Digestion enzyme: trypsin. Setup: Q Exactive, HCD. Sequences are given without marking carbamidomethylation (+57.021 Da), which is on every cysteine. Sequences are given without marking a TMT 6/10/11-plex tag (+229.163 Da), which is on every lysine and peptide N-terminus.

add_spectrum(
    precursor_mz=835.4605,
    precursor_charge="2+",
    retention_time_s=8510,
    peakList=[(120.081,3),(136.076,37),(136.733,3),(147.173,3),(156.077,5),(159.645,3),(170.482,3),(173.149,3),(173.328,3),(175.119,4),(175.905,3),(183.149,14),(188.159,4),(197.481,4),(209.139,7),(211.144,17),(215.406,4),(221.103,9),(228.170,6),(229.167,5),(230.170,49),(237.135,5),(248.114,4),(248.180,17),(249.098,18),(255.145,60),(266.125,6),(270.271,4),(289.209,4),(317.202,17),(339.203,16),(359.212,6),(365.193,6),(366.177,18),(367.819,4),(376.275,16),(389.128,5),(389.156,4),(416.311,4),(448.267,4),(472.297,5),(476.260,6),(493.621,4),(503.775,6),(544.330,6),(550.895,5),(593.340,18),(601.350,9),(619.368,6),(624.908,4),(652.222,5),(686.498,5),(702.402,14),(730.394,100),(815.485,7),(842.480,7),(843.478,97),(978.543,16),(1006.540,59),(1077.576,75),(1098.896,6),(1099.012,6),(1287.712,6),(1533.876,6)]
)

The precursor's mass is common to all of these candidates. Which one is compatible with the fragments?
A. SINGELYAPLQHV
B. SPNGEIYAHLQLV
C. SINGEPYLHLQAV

Answer A: SINGELYAPLQHV. b and y ions matched to peaks: 10 for A, 2 for B and 5 for C.

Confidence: 99%
Labelled peaks:
- 255.145: y2
- 593.340: y5
- 317.202: b1
- 544.330: b3
- 601.350: b4
- 730.394: b5
- 843.478: b6
- 1006.540: b7
- 1077.576: b8
- 1287.712: b10
- 237.135: y2-18
- 365.193: y3-18
- 366.177: y3-17
- 289.209: a1
- 702.402: a5
- 815.485: a6
- 978.543: a7
- 183.149: int PL-28
- 211.144: int PL
- 266.125: int QH
- 339.203: int PLQ
- 476.260: int PLQH
- 136.076: Imm-Y
- 230.170: cleaved tag